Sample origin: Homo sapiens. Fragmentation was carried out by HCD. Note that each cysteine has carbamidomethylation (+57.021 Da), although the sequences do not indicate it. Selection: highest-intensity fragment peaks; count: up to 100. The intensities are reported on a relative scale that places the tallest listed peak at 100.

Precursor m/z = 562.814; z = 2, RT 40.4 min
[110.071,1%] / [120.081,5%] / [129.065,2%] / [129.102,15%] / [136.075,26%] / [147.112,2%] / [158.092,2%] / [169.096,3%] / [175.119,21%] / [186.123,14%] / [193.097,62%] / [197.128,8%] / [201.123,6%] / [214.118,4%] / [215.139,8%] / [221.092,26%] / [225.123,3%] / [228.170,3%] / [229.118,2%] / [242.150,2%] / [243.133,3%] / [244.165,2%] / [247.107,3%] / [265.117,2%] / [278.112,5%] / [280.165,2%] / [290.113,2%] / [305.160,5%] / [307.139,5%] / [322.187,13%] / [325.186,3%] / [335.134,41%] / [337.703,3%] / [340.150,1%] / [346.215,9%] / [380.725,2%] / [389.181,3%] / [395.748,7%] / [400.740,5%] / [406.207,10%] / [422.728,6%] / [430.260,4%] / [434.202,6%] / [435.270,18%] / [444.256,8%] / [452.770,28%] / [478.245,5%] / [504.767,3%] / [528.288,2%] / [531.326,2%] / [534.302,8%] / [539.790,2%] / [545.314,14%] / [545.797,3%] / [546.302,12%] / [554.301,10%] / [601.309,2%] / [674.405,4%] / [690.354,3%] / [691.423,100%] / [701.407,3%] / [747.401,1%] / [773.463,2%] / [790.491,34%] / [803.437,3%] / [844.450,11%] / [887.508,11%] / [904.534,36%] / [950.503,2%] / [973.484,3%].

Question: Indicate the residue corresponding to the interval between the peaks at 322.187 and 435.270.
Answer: A difference of 113.083 is observed; it matches leucine or isoleucine (L/I), residue mass 113.084.

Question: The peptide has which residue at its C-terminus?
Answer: Arginine, R.

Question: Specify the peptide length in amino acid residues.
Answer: 9 amino acid residues.

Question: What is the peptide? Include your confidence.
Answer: GYNVKQLFR
Match confidence: 99%

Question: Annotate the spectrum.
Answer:
120.081,Imm-F
136.075,Imm-Y
158.092,y1-NH3+
175.119,y1+
186.123,int(NV-CO)
193.097,a2+
214.118,int(NV)
221.092,b2+
228.170,int(VK)
242.150,int(QL)
278.112,int(YN)
305.160,y2-NH3+
307.139,a3+
322.187,y2+
335.134,b3+
337.703,y5-NH3++
346.215,y5++
395.748,y6++
406.207,a4+
434.202,b4+
435.270,y3+
444.256,y7-NH3++
452.770,y7++
534.302,y8++
545.314,y4-H2O+
546.302,y4-NH3+
554.301,prec-NH3++
690.354,b6+
691.423,y5+
773.463,y6-NH3+
790.491,y6+
803.437,b7+
887.508,y7-NH3+
904.534,y7+
950.503,b8+

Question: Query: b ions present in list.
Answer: b2, b3, b4, b6, b7 and b8.

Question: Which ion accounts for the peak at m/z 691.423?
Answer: The signal at m/z 691.423 is annotated y5+: the last 5 residues (KQLFR), charge 1+.

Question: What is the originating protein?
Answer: Ras-related protein Rab-6A (RAB6A, P20340), residues 160 to 168; the same sequence is also encoded elsewhere (other genes: 3).